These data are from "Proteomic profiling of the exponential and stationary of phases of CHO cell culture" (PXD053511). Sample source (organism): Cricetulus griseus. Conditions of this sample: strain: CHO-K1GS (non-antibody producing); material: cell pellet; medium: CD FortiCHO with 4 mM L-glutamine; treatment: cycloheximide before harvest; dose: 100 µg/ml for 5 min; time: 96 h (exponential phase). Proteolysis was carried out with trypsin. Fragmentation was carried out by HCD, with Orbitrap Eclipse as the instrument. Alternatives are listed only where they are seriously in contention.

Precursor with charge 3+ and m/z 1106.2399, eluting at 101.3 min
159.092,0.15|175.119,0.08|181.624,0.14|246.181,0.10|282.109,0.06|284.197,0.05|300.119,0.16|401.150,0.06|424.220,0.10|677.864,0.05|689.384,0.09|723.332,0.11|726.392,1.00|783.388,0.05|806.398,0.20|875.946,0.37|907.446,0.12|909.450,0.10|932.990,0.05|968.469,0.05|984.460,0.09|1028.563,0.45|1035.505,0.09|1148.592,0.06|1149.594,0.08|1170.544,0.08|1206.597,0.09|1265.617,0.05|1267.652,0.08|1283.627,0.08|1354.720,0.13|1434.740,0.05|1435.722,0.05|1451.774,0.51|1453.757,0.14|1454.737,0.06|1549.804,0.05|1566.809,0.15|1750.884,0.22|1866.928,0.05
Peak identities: 246.181 y2; 689.384 y6; 1028.563 y9; 1354.720 y12; 677.864 y12(2+); 1451.774 y13; 726.392 y13(2+); 875.946 y16(2+); 284.197 b3; 1267.652 b14; 1566.809 b16; 1434.740 y13-NH3; 1435.722 b15-H2O; 282.109 int PSD-H2O; 300.119 int PSD; 424.220 int PPTQ; 159.092 imm. W
Top candidate: GLIPVSTAGSTGPEWLPSDPPTQPLETVQDVK, 0.90
Elemental formula: C148H234N36O50
Monoisotopic mass: 3315.6875 Da
Matched intensity: 63%
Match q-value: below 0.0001
Measured neutral mass: 3315.698 Da
Likely co-fragmented peptide: IASSSSENNFLSGSPSSPMGDILQTPQFQMR [z=3] - 175.119 y1; 806.398 y6; 907.446 y7; 1035.505 y8; 1148.592 y9